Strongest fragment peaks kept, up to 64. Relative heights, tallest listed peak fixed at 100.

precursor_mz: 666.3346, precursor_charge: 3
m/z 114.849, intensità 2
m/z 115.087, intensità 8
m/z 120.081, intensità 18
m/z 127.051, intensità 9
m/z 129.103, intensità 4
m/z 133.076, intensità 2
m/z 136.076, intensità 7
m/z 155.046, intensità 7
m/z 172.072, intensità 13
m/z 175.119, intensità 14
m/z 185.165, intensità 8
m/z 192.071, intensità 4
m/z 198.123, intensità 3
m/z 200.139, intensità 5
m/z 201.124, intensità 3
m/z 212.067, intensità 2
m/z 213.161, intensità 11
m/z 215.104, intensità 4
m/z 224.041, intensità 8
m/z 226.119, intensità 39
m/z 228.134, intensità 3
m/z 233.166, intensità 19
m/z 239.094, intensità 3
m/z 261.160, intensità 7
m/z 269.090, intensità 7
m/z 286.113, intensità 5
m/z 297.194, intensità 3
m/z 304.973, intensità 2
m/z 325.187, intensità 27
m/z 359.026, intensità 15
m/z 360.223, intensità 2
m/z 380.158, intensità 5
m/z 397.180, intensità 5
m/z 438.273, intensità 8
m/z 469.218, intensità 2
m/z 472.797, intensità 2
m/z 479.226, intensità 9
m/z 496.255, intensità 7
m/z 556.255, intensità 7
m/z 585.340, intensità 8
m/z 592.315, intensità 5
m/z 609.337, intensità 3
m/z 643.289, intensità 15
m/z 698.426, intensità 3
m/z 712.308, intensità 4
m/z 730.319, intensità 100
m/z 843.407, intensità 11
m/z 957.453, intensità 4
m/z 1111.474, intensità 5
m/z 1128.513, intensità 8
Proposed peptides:
- GNPQVIFIGNNISSSYMR, 99%
Modified residues: none | Molecular formula: C87H137N25O27S | Error: -0.8 ppm | Share of listed intensity explained: 84% | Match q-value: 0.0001 | Protein: Glucose-6-phosphate isomerase (pgi, P80860) | Location: 109-126 | Taxon: Bacillus subtilis | Observed mass: 1995.982 Da
Labelled peaks:
- 175.119: y1
- 469.218: y3
- 556.255: y4
- 643.289: y5
- 730.319: y6
- 843.407: y7
- 957.453: y8
- 479.226: y8(2+)
- 1128.513: y10
- 172.072: b2
- 397.180: b4
- 496.255: b5
- 609.337: b6
- 712.308: y6-H2O
- 1111.474: y10-NH3
- 155.046: b2-NH3
- 380.158: b4-NH3
- 592.315: b6-NH3
- 185.165: VI-CO internal
- 198.123: PQ-CO internal
- 200.139: QV-CO internal
- 201.124: IS internal
- 213.161: VI internal
- 226.119: PQ internal
- 228.134: QV internal
- 233.166: IF-CO internal
- 261.160: IF internal
- 286.113: GNN internal
- 325.187: PQV internal
- 438.273: PQVI internal
- 585.340: PQVIF internal
- 698.426: PQVIFI internal
- 120.081: immonium F
- 136.076: immonium Y

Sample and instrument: The sample under study is from Bacillus subtilis subsp. subtilis str. 168. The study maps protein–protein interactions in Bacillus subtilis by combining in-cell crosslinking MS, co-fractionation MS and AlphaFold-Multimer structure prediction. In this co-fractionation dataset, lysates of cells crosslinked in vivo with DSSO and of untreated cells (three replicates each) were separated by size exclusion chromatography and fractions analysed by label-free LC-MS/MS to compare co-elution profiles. Sample conditions: strain: 168. Peptides were produced with trypsin as the protease. Analysis was carried out on Q Exactive.